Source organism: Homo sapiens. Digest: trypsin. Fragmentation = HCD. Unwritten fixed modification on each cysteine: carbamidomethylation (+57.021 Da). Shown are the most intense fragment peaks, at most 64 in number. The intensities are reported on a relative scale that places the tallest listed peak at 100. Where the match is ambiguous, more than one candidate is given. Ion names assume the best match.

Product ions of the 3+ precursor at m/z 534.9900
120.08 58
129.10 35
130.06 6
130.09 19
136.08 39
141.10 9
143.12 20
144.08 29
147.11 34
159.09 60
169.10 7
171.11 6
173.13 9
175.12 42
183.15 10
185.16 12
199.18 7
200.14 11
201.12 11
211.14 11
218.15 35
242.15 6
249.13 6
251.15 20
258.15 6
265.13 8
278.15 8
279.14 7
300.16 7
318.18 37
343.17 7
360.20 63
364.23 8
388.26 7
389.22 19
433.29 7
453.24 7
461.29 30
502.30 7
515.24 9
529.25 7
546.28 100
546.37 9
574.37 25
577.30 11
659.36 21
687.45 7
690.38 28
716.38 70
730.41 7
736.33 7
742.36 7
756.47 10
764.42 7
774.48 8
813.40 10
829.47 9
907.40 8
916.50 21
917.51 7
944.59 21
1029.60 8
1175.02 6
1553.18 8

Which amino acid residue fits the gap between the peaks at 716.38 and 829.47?
The peaks are 113.09 apart, matching leucine or isoleucine (L/I) with residue mass 113.08.

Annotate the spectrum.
[(175.12, "y1 +R"), (360.20, "y3 +GQ"), (546.28, "y4 +W"), (659.36, "y5 +L"), (716.38, "y6 +G"), (829.47, "y7 +L"), (916.50, "y8 +S"), (1029.60, "y9 +L"), (211.14, "b2 +PL"), (461.29, "b4 +LH"), (574.37, "b5 +L"), (687.45, "b6 +L"), (774.48, "b7 +S"), (944.59, "b9 +LG"), (343.17, "y3-NH3"), (529.25, "y4-NH3"), (265.13, "y4-NH3^2+"), (756.47, "b7-H2O"), (183.15, "a2"), (433.29, "a4"), (143.12, "int(LG-CO)"), (171.11, "int(LG)"), (173.13, "int(LS-CO)"), (201.12, "int(LS)"), (251.15, "int(LH)"), (258.15, "int(SLG)"), (364.23, "int(LLH)"), (159.09, "immonium W")]

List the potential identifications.
PLLHLLSLGLWGQR
Estimated confidence: 0.99
Alternative assignments: none

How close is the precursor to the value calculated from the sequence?
The computed m/z is 534.9875; the error is therefore +4.7 ppm.